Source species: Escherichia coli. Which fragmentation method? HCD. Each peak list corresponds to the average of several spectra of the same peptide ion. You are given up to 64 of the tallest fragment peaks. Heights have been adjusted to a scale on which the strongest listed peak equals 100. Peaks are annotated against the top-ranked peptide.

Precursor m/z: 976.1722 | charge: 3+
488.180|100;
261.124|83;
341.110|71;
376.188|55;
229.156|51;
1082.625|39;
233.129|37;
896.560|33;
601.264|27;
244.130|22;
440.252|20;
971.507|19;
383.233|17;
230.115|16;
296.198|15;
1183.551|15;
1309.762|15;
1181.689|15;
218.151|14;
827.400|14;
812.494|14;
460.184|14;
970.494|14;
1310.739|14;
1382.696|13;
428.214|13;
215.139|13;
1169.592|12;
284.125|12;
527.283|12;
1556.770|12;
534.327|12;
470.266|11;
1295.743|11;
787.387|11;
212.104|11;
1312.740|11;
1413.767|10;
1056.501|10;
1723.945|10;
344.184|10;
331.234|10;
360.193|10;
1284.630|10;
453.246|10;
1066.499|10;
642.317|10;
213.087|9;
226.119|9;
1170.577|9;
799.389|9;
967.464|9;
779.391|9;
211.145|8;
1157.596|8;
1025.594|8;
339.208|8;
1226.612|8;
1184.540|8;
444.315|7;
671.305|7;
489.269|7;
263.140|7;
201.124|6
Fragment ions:
218.151  y2
331.234  y3
444.315  y4
896.560  y8
1025.594  y9
1082.625  y10
1181.689  y11
1312.740  y12
1413.767  y13
201.124  b2
671.305  b6
827.400  b8
1056.501  b11
1169.592  b12
1226.612  b13
642.317  b14^2+
1382.696  b15
967.464  b10-18
799.389  a8
970.494  p-17^3+
212.104  internal-GTA-18
230.115  internal-GTA
284.125  internal-GEP
453.246  internal-PQNL
1170.577  b12 13C
Shortlist:
1. SLMMHAGVGTALGGVMTMVGEPQNLIIAK (almost certain)
Modifications: none; Molecular formula: C126H216N34O37S4; Theoretical neutral mass: 2925.4948 Da; Share of listed intensity explained: 28%; Backbone bonds with an ion: 17 of 28; Protein: Na(+)/H(+) antiporter NhaB (nhaB, P0AFA7); Location: 201-229; Stretches of unproven order: S1-L2, M3-A6, G7-V8, G9-A11, P22-L25, A28-K29